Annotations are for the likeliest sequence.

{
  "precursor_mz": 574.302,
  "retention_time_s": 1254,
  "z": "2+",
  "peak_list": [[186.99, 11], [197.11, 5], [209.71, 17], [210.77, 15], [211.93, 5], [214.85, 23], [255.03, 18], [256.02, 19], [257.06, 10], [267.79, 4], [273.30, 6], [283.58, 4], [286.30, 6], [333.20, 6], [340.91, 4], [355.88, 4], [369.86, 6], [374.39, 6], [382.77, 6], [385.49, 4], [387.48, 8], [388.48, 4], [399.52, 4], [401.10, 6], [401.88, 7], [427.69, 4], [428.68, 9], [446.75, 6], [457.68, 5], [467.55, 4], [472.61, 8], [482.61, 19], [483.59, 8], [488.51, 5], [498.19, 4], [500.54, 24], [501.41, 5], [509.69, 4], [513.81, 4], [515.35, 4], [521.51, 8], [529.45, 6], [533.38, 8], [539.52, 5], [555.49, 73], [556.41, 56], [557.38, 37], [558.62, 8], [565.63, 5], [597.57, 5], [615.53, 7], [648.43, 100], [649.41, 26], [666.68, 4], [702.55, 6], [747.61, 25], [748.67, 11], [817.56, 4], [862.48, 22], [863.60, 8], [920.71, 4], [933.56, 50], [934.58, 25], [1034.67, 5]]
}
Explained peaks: 286.30 = b3, 333.20 = y3, 374.39 = y7++, 500.54 = b5, 501.41 = b5 iso1, 515.35 = y5-H2O, 533.38 = y5, 615.53 = b6, 648.43 = y6, 649.41 = y6 iso1, 702.55 = b7, 747.61 = y7, 748.67 = y7 iso1, 862.48 = y8, 863.60 = y8 iso1, 933.56 = y9, 934.58 = y9 iso1, 1034.67 = y10
Suggested sequence: LTADVN[Deamidated]SLGTR - confident
Explained intensity: 42%; Source protein: Htaa domain-containing protein (SLIV_26370, A0ABM5R7F8); Protein's organism: Streptomyces lividans; Order not shown by the fragments: G9-R11

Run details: Organism(s): Streptomyces lividans TK24. Sample details: strain: TK24; material: culture supernatant (secretome); medium: minimal medium; time: late-log exponential phase; method: in-solution digestion. Protein digestion was performed with trypsin. Ions fragmented via CID. Expect fragment mass errors of up to 0.5 m/z.